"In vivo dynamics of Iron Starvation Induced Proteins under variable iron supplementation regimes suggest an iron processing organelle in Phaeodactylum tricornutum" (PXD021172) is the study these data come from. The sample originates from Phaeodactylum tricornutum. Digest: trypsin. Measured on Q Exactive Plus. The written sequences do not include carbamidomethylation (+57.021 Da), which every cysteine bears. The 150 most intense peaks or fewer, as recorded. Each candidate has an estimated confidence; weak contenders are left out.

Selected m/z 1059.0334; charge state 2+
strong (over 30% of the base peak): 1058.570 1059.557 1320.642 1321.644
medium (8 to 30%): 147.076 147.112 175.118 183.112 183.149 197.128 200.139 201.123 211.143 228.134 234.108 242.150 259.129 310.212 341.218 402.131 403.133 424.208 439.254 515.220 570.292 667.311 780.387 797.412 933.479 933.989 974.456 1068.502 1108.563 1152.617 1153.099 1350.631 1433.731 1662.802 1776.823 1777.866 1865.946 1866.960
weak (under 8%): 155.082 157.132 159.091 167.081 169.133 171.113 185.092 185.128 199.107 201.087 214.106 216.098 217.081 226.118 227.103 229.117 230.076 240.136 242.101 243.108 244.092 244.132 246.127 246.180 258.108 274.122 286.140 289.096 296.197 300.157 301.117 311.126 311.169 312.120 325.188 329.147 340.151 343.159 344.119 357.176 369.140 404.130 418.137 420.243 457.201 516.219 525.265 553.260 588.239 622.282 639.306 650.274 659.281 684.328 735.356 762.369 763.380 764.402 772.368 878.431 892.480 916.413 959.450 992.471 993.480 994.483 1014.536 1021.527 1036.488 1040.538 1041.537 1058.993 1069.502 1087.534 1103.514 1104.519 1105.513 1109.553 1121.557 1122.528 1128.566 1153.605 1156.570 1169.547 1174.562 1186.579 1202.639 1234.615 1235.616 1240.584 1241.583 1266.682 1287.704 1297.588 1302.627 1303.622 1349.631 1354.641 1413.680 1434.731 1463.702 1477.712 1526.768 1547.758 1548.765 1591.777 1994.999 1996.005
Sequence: NLLNDNIPDSERIFELSQ
Confidence: 0.99
Modified residues: none
Error: +4.1 ppm
Explained intensity: 45%
Bond coverage: 11 of 17
Species: Phaeodactylum tricornutum
Peak identities:
y1: 147.076
int(LS-H2O): 183.112
int(IP-CO): 183.149
a2: 200.139
int(LS): 201.123
int(IP): 211.143
y2-H2O: 216.098
y2-NH3: 217.081
b2: 228.134
int(ND): 230.076
y2: 234.108
int(NIP): 325.188
b3: 341.218
int(LND): 343.159
int(NDN): 344.119
int(LNDN): 457.201
b5-NH3: 553.260
b5: 570.292
b6-NH3: 667.311
b6: 684.328
b7-NH3: 780.387
b7: 797.412
y7: 892.480
b16-H2O²⁺: 933.479
b16-H2O²⁺ 13C: 933.989
b9-NH3: 992.471
y17-NH3²⁺: 993.480
y8: 1021.527
y9: 1108.563
y11-H2O: 1302.627
y11-H2O 13C: 1303.622
y11: 1320.642
y11 13C: 1321.644
y12: 1433.731
y12 13C: 1434.731
b13-NH3: 1477.712
y13: 1547.758
y13 13C: 1548.765
y14: 1662.802
y15: 1776.823
b16-H2O: 1865.946
b16-H2O 13C: 1866.960